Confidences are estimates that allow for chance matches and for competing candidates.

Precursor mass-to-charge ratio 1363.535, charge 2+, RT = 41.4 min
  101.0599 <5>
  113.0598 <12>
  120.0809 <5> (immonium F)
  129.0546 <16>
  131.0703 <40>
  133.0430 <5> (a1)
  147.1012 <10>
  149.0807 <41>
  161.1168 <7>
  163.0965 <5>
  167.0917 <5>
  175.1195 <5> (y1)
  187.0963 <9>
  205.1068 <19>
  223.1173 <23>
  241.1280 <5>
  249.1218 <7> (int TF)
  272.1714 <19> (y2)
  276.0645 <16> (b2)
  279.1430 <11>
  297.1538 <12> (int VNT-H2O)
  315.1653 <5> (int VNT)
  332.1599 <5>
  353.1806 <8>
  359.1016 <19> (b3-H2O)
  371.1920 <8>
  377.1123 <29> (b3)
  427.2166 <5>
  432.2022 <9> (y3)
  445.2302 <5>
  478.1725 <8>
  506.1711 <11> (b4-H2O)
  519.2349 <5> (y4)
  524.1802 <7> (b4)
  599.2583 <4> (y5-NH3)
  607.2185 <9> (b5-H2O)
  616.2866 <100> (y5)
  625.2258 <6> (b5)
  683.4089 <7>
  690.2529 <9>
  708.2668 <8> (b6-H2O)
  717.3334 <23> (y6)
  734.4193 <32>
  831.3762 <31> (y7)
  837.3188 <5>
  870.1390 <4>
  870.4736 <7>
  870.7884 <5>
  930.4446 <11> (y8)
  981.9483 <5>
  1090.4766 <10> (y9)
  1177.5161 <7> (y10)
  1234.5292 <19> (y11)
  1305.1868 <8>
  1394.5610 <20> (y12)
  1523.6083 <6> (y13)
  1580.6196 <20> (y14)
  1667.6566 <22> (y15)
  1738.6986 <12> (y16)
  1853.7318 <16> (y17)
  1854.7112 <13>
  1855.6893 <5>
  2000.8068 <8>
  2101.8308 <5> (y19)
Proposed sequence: C[+57.0215]DTFTTFDASGEC[+57.0215]GSC[+57.0215]VNTPSC[+57.0215]PR, almost certain, 99%
Modified residues: carbamidomethylation on C1, carbamidomethylation on C13, carbamidomethylation on C16 and carbamidomethylation on C22
Matched intensity: 57%
Taxon: Homo sapiens
Measured neutral mass: 2725.055 Da

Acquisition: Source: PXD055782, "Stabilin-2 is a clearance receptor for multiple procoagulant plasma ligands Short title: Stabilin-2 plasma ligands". The sample material stems from Homo sapiens. Sample details: material: cultured cells incubated with human plasma; treatment: human plasma and biotin (TurboID proximity labeling); extract: streptavidin pull-down of biotinylated proteins. Cleavage enzyme: trypsin. Spectra were acquired by HCD fragmentation; the instrument was Q Exactive.